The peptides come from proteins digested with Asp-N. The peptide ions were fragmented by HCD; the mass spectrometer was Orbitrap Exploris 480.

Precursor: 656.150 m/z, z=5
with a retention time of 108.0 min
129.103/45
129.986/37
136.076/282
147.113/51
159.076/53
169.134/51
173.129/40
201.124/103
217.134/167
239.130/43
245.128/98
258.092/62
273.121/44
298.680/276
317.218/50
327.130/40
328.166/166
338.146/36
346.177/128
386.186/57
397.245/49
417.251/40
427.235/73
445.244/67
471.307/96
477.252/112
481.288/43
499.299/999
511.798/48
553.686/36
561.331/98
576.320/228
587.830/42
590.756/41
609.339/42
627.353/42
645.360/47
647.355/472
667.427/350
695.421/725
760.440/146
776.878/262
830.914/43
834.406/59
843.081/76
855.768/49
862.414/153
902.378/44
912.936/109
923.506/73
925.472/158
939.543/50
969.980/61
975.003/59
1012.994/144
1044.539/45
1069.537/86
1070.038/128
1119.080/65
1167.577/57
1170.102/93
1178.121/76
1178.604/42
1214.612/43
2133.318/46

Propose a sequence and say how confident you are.
RLASAPVPFTVLSLTGNPC[Carbamidomethyl]KEDYLAVC[Carbamidomethyl]GLK
Est. probability: 0.99

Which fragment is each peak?
129.103: y1-H2O
136.076: Y immonium
147.113: y1
159.076: int(AS)
173.129: int(TV-CO)
201.124: int(TV)
217.134: int(PF-CO)
239.130: y4^2
245.128: int(PF)
258.092: int(PC[Carbamidomethyl])
273.121: int(TGN)
298.680: b6^2
317.218: y3
328.166: int(PFT-H2O)
346.177: int(PFT)
386.186: int(PC[Carbamidomethyl]K)
445.244: int(VPFT)
471.307: a5
477.252: y4
481.288: b5-H2O
499.299: b5
511.798: b10-H2O^2
561.331: b11-H2O^2
576.320: y5
645.360: int(PFTVLS)
647.355: y6
667.427: a7
695.421: b7
760.440: y7
776.878: y13^2
862.414: y15^2
912.936: y16^2
923.506: y8
939.543: b9
1012.994: y18^2
1069.537: y19^2
1070.038: y19^2+i
1119.080: y20^2
1167.577: y10

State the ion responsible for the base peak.
m/z 499.299 is due to b5, that is, the first 5 residues (RLASA), charge 1+.